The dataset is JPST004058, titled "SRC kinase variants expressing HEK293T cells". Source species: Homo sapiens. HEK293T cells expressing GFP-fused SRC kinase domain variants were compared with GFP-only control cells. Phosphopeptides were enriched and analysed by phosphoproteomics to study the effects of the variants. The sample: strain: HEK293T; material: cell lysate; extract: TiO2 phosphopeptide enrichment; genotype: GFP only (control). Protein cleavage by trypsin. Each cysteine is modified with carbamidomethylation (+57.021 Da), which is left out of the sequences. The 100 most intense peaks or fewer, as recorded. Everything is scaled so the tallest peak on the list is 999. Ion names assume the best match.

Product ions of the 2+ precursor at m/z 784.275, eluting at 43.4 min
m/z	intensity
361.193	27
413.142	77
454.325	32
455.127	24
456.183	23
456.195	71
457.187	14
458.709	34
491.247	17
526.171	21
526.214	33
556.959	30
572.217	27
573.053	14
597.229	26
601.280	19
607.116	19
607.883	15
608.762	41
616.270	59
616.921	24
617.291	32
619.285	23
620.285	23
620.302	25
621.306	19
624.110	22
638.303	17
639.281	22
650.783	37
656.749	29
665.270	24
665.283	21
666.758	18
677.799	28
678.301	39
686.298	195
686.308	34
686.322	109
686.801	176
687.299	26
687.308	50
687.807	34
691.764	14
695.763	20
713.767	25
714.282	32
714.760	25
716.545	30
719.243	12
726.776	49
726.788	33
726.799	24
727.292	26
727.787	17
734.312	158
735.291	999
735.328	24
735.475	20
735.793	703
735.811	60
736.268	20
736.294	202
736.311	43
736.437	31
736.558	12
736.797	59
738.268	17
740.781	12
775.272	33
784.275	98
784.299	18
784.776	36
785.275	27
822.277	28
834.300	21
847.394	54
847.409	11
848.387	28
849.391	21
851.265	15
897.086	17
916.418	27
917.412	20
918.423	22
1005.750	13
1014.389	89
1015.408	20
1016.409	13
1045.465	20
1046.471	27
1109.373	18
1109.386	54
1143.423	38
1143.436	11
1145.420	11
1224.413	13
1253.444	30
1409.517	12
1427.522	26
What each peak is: 735.291 is p-H3PO4++, 735.793 is p-H3PO4++ isotope, 736.294 is p-H3PO4++ 2nd isotope, 734.312 is y5+, 784.275 is p++, 1014.389 is y7+, 616.270 is y9-H3PO4++, 1109.386 is b9-H3PO4+, 847.394 is y6+, 784.776 is p++ isotope, 458.709 is y7-H3PO4++, 775.272 is p-H2O++, 656.749 is y9-NH3++, 785.275 is p++ 2nd isotope, 361.193 is y2+, 572.217 is y8++, 916.418 is y7-H3PO4+, 665.270 is y9++, 456.183 is b4-H3PO4+, 619.285 is y4+, 736.268 is b6-H3PO4+, 1045.465 is y8-H3PO4+, 601.280 is y4-H2O+, 457.187 is b4-H3PO4+ isotope, 1143.436 is y8+
Sequence: AS[Phospho]WES[Phospho]LDEEWR (confidence 90%)
Modifications: phosphorylation on S2 and phosphorylation on S5 | Chemical formula: C62H88N16O28P2 | Intensity explained: 54% | Source protein: Cdc42 effector protein 1 (CDC42EP1, Q00587) | Location: 349-359 | Organism: Homo sapiens